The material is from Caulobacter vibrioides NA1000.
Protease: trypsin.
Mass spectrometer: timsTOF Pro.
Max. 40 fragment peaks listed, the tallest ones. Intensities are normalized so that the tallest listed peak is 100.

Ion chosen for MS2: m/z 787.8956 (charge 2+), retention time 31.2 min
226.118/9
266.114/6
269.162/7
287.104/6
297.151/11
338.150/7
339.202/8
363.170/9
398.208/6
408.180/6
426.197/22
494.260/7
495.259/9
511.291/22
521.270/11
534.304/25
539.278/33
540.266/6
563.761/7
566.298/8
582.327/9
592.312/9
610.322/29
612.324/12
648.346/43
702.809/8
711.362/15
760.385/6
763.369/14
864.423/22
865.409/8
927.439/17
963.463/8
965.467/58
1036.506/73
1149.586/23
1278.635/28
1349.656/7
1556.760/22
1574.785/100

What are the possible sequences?
GPAAELATTDNPYVR
Chance of being right: 99%

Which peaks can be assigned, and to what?
precursor = 1574.785 | y9 = 1036.506 | y8 = 965.467 | y5 = 648.346 | b6 = 539.278 | b7 = 610.322 | y11 = 1278.635 | y4 = 534.304 | y10 = 1149.586 | b5 = 426.197 | y7 = 864.423 | b10 = 927.439 | b8 = 711.362 | y6 = 763.369 | b4 = 297.151 | b6-H2O = 521.270 | a7 = 582.327 | b7-H2O = 592.312 | b3 = 226.118 | y10-H2O++ = 566.298 | y12 = 1349.656 | a4 = 269.162 | b5-H2O = 408.180

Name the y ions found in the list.
y4, y5, y6, y7, y8, y9, y10, y11 and y12.